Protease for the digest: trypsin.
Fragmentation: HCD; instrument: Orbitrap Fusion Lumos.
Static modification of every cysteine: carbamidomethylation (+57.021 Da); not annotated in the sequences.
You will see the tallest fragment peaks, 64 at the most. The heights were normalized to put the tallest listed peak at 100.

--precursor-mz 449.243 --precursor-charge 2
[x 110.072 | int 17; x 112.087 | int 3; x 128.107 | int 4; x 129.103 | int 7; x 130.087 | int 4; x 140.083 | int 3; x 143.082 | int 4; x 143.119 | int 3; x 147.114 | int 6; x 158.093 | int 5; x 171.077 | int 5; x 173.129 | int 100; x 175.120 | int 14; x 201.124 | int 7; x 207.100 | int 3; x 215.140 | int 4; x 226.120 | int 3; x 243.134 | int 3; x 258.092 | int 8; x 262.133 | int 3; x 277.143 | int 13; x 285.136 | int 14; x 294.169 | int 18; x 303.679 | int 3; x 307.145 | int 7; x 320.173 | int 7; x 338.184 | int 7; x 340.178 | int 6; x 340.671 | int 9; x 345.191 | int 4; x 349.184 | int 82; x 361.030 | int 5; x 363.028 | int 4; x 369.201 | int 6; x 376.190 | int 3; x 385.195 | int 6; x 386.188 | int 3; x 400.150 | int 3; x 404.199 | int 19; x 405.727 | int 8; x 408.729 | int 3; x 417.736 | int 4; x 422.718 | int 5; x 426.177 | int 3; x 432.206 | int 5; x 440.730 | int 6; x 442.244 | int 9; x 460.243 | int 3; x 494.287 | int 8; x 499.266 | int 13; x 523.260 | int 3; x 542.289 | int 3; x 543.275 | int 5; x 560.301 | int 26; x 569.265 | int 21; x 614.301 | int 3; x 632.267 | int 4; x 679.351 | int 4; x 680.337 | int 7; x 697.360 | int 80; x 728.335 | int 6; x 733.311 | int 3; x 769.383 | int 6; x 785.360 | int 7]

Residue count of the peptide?
7 amino acid residues.

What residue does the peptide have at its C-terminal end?
K = lysine.

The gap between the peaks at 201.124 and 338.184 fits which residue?
The spacing of 137.060 matches histidine (H), whose residue mass is 137.059.

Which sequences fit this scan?
SIHRPCK
How sure: high
Runners-up: none

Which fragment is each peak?
* 173.13 = a2+
* 349.18 = y5++
* 697.36 = y5+
* 560.30 = y4+
* 404.20 = y3+
* 294.17 = HR internal
* 110.07 = immonium H
* 340.67 = y5-NH3++
* 494.29 = b4+
* 405.73 = y6++
* 258.09 = PC internal
* 129.10 = y1-H2O+
* 201.12 = b2+
* 680.34 = y5-NH3+
* 338.18 = b3+
* 320.17 = b3-H2O+
* 307.15 = y2+
* 147.11 = y1+
* 440.73 = precursor-NH3++
* 543.28 = y4-NH3+
* 130.09 = y1-NH3+
* 112.09 = immonium R-NH3
* 386.19 = y3-H2O+
* 376.19 = b6++
* 542.29 = y4-H2O+

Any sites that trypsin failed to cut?
Missed sites: 0.